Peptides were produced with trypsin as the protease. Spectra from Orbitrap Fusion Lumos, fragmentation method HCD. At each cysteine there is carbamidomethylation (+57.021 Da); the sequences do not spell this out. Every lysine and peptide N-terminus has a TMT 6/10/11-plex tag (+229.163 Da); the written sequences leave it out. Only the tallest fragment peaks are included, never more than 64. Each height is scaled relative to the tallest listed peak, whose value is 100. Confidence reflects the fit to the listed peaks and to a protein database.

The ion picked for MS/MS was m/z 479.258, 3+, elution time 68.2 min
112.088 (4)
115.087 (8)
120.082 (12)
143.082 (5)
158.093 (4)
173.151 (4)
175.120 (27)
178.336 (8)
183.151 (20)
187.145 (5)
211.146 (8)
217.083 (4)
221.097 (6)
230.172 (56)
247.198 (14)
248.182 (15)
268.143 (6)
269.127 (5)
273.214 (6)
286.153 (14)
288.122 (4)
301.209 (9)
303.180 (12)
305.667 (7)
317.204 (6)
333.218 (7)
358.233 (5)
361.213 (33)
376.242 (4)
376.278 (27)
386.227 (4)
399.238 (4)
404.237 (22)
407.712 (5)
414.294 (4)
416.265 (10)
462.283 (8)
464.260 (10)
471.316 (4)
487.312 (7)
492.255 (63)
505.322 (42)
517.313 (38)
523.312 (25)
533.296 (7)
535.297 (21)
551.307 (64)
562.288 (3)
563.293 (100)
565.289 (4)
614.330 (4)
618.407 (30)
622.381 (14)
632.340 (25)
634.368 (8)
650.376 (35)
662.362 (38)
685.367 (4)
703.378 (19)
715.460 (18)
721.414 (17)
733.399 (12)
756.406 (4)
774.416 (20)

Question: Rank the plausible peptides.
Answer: MMAVAADTLQR
Estimated confidence: 99%

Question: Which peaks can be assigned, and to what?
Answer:
y1 175.120
y2 303.180
y3 416.265
y4 517.313
y5 632.340
y6 703.378
y7 774.416
b1 361.213
b2 492.255
b3 563.293
b4 662.362
b5 733.399
y1-17 158.093
y2-17 286.153
y3-17 399.238
y5-18 614.330
y6-18 685.367
y7-18 756.406
a1 333.218
a2 464.260
a3 535.297
a4 634.368
int(AA-28) 115.087
int(AA) 143.082
int(DT) 217.083
int(ADT) 288.122
R-17 immonium 112.088
cleaved tag 230.172
Probable co-eluting peptide: SSFVAPLEK [z=3] - y1 376.278, b2 404.237, y2 505.322, b3 551.307, y3 618.407, b4 650.376, y4 715.460, b5 721.414